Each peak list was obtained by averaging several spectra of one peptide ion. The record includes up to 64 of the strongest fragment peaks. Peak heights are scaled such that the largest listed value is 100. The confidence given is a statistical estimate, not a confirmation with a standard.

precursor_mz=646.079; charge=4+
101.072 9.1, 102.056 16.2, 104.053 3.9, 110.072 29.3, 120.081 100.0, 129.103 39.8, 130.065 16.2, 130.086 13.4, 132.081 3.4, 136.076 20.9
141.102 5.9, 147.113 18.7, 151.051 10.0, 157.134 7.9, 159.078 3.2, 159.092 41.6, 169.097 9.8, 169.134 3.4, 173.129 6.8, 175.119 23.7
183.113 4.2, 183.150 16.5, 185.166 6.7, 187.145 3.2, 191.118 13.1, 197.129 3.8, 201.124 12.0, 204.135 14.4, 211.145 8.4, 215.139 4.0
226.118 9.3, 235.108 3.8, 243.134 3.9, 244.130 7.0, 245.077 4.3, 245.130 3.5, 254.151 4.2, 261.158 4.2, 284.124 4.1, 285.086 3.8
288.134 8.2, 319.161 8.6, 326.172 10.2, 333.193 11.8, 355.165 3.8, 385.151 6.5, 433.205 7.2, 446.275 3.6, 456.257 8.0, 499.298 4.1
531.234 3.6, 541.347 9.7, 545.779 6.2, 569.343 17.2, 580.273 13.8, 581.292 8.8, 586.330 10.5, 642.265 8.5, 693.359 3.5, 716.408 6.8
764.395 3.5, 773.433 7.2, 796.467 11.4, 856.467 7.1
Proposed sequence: KDPDVVAHIDAIWDELAIFNN[Deamidated]GK [fairly confident]
Elemental formula: C117H177N29O37
Calculated mass: 2580.2860 Da
Species: Escherichia coli
Order not shown by the fragments: K1-D2, P3-D10, A11-L16
Annotation:
147.113 → y1
204.135 → y2
319.161 → y3
433.205 → y4
580.273 → y5
693.359 → y6
764.395 → y7
244.130 → b2
545.779 → b10++
129.103 → y1-H2O
130.086 → y1-NH3
226.118 → b2-H2O
215.139 → EL-CO internal
243.134 → EL internal
245.077 → DE internal
261.158 → IF internal
102.056 → imm(E)
110.072 → imm(H)
120.081 → imm(F)
159.092 → imm(W)

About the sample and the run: The origin of the sample is Escherichia coli. Dissociation method: HCD.